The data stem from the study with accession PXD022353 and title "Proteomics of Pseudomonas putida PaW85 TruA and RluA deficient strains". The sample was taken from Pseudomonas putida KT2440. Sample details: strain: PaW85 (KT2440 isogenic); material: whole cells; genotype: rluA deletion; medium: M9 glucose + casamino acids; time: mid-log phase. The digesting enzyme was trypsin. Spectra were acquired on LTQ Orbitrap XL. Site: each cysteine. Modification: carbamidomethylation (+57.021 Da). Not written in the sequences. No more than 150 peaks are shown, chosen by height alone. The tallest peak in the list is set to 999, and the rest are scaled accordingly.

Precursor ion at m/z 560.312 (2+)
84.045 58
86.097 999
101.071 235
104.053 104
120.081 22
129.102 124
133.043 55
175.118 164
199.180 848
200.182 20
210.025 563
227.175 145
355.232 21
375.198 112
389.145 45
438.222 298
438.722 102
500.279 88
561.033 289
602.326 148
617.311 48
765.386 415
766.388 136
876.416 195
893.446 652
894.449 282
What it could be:
* LIQYNLAER | 99%
Modifications: none | Share of listed intensity explained: 80% | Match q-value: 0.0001 | Species: Pseudomonas putida | Stretches of unproven order: N5-L6, A7-E8
Fragment annotation:
* 86.097 = L/I immonium
* 199.180 = a2+
* 893.446 = y7+
* 765.386 = y6+
* 438.222 = y7-H2O++
* 894.449 = y7+ 13C
* 101.071 = Q immonium
* 876.416 = y7-NH3+
* 175.118 = y1+
* 602.326 = y5+
* 227.175 = b2+
* 766.388 = y6+ 13C
* 375.198 = y3+
* 438.722 = y7-H2O++ 13C
* 500.279 = b4-H2O+
* 84.045 = E-H2O immonium
* 355.232 = b3+
* 200.182 = a2+ 13C